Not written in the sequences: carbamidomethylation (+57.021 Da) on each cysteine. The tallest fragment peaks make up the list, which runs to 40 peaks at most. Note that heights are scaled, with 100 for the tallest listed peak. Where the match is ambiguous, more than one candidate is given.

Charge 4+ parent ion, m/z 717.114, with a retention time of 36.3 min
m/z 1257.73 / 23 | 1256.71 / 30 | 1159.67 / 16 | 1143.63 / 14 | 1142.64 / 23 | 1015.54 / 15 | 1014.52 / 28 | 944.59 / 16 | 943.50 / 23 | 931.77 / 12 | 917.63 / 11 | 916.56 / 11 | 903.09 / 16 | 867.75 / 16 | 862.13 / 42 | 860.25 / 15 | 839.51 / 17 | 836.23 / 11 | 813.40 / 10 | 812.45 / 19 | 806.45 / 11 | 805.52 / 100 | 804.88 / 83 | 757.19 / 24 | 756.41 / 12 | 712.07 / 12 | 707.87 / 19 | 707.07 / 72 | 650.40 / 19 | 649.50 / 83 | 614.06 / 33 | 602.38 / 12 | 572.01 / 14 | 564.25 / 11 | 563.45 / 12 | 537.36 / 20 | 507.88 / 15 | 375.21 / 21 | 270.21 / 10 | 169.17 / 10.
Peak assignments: 375.21 -> y3 | 916.56 -> y8 | 614.06 -> y11^2 | 649.50 -> y12^2 | 707.07 -> y13^2 | 756.41 -> y14^2 | 804.88 -> y15^2 | 862.13 -> y16^2 | 836.23 -> y23^3 | 903.09 -> y25^3 | 602.38 -> b6 | 812.45 -> b8 | 943.50 -> b9 | 1014.52 -> b10 | 507.88 -> b10^2 | 1142.64 -> b11 | 572.01 -> b11^2 | 1256.71 -> b12 | 270.21 -> b3-18 | 813.40 -> b8 13C | 944.59 -> b9 13C | 1015.54 -> b10 13C | 1143.63 -> b11 13C | 1257.73 -> b12 13C
Peptide candidates:
1. ASEASRPIMAQNPVDAPGRPEVTDVTR selected as M+1 (85%)
Mods: none; Matched intensity: 66%; Backbone bonds with an ion: 14 of 26; From protein: Titin (TTN, Q8WZ42); Residues: 29853-29879; Taxon: Homo sapiens; Order not fixed by the main ion series: A1-S2, E3-A4, S5-R6, P7-I8, P17-R19, P20-D24, V25-R27

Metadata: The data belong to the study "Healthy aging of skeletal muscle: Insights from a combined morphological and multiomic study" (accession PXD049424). Sample origin: Homo sapiens. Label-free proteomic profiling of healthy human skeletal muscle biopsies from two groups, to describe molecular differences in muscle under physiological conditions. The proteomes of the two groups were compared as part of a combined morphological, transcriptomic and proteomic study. Conditions of this sample: material: skeletal muscle biopsy; clinical group: healthy (no neuromuscular disorder); extract: whole tissue protein lysate, tryptic digest. Proteins were proteolysed with trypsin. Acquisition details: instrument Orbitrap Fusion Lumos, fragmentation HCD. Expect fragment mass errors of up to 0.5 m/z.